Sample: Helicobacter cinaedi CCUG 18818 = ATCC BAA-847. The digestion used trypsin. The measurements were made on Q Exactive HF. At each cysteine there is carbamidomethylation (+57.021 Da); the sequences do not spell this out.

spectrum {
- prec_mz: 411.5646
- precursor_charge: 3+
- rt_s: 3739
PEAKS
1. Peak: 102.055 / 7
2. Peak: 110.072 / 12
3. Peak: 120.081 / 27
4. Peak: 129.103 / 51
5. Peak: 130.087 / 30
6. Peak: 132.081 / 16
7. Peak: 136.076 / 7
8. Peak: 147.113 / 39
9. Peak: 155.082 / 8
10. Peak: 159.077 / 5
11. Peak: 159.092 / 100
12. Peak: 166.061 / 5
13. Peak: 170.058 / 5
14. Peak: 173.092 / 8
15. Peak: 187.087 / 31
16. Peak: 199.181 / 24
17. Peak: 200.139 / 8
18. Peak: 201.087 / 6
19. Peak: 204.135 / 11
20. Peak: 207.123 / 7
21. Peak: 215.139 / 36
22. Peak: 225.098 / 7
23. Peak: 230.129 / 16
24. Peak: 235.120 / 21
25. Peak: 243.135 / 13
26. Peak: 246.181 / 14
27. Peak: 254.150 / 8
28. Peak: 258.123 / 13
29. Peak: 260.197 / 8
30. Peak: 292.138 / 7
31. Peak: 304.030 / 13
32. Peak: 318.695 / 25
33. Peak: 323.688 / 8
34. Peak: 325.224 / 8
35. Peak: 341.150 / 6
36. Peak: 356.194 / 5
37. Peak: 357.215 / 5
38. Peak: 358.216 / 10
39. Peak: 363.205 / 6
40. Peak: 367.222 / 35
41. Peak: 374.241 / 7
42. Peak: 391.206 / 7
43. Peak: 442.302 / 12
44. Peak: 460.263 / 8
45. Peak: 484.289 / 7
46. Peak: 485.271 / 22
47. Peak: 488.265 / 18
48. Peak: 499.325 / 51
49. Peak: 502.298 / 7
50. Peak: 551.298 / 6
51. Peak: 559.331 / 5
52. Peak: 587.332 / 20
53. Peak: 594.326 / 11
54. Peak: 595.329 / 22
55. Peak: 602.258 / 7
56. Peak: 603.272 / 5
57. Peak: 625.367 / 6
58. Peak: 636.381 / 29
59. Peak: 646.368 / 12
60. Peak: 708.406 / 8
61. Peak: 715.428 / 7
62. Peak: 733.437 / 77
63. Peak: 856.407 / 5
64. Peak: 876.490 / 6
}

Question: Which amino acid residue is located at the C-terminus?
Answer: K, lysine.

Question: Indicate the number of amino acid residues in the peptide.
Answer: The peptide is 11 residues long.

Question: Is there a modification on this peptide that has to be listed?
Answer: None.

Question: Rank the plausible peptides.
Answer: {"IEAWPHGPVVK": 0.99}

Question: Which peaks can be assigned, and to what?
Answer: imm W (159.092), y7 (733.437), y5 (499.325), y1-H2O (129.103), y1 (147.113), a2 (215.139), y7 2+ (367.222), y1-NH3 (130.087), y6 (636.381), y6 2+ (318.695), int. PH (235.120), int. PHGPVV (587.332), int. PHGPV (488.265), int. AW-CO (230.129), y2 (246.181), int. AW (258.123), b2 (243.135), imm H (110.072), y4 (442.302), int. EA-CO (173.092), int. GP (155.082), y8 2+ (460.263), int. GPV (254.150), int. PH-CO (207.123), int. PHG (292.138), int. HGPV (391.206), imm E (102.055), int. EA (201.087), y10-H2O 2+ (551.298)